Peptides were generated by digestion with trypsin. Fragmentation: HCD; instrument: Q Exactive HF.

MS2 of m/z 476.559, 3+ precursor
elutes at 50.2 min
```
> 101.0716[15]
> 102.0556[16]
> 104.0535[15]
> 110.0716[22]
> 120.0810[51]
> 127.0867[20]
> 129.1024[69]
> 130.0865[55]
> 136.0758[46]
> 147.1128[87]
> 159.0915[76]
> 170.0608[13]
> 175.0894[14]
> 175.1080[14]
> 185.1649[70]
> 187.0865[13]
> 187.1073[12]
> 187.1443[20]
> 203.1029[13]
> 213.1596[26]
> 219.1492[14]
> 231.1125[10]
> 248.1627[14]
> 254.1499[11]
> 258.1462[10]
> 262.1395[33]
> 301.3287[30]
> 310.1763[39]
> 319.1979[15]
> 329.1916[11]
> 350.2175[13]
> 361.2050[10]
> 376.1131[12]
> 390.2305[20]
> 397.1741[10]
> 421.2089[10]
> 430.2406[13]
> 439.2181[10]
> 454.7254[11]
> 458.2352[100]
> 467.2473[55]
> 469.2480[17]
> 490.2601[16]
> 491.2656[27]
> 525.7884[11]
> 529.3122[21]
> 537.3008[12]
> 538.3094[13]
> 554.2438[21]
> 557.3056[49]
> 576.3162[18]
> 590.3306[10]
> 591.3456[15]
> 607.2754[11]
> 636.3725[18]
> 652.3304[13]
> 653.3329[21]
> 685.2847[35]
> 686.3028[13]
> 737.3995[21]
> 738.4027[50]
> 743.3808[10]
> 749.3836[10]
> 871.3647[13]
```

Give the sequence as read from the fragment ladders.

The precursor has m/z 476.559 and charge 3+, which gives a neutral mass of 1426.655 Da.

y ladder, read from the C-terminal end, beginning with water plus a proton (19.018):
y1 147.1128: +128.0950 = K
y2 310.1763: +163.0635 = Y
y3 439.2181: +129.0418 = E
y4 554.2438: +115.0257 = D
y5 685.2847: +131.0409 = M
y6 871.3647: +186.0800 = W
Delta mass, final y ion to intact peptide (MH+): 556.30 = a gap, left open

The b series is read from the N-terminus and starts from a proton (1.007):
b(n) 329.1916: +328.1843 = a gap, left open
b(n) 458.2352: +129.0436 = E
b(n) 557.3056: +99.0704 = V
b(n) 743.3808: +186.0752 = W

Partial sequence: (328.1843 Da)EVWMDEYK.

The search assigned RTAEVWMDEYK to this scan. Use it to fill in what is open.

RTA weighs 328.186, for the gap of 328.1843.
Total: 1426.655 Da calculated, 1426.655 Da from the precursor.

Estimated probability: 0.99
Assignments:
* 147.11 = y1
* 310.18 = y2
* 439.22 = y3
* 554.24 = y4
* 685.28 = y5
* 871.36 = y6
* 329.19 = b3
* 458.24 = b4
* 557.31 = b5
* 743.38 = b6
* 129.10 = y1-H2O
* 130.09 = y1-NH3
* 421.21 = y3-H2O
* 430.24 = a4
* 529.31 = a5
* 102.06 = Imm-E
* 104.05 = Imm-M
* 136.08 = Imm-Y
* 159.09 = Imm-W